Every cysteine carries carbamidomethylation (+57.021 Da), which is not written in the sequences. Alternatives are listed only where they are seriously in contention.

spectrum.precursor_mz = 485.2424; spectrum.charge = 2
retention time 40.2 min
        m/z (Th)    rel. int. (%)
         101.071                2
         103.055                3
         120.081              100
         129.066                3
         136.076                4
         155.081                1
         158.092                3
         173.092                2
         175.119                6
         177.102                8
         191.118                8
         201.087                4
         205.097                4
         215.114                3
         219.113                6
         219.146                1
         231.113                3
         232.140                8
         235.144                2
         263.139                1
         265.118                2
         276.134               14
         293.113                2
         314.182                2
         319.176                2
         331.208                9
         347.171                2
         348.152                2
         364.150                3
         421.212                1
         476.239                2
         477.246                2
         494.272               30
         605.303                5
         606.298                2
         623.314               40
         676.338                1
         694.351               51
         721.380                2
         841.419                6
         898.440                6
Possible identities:
#1 AGFAEYVGR	0.99
Chemical formula: C44H64N12O13 | Monoisotopic mass: 968.4716 Da | Share of listed intensity explained: 97% | Bond coverage: 8 of 8 | Source protein: Thiosulfate sulfurtransferase (TST, Q16762) | Species: Homo sapiens | Order taken from the database: none
Peak labels:
- 101.07: a2
- 120.08: F immonium
- 129.07: b2
- 136.08: Y immonium
- 158.09: y1-NH3
- 173.09: internal AE-CO
- 175.12: y1
- 177.10: internal GF-CO
- 191.12: internal FA-CO
- 201.09: internal AE
- 205.10: internal GF
- 215.11: y2-NH3
- 219.11: internal FA
- 232.14: y2
- 235.14: internal YV-CO
- 263.14: internal YV
- 265.12: internal EY-CO
- 276.13: b3
- 293.11: internal EY
- 314.18: y3-NH3
- 319.18: a4
- 331.21: y3
- 347.17: b4
- 348.15: internal FAE
- 364.15: internal AEY
- 421.21: y7 2+
- 476.24: parent-H2O 2+
- 477.25: y4-NH3
- 494.27: y4
- 605.30: y5-H2O
- 623.31: y5
- 676.34: y6-H2O
- 694.35: y6
- 841.42: y7
- 898.44: y8

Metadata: Species of origin: Homo sapiens. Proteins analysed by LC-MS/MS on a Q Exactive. Experimental condition: method: Q Exactive, LC-MS/MS. The fragmentation method was HCD.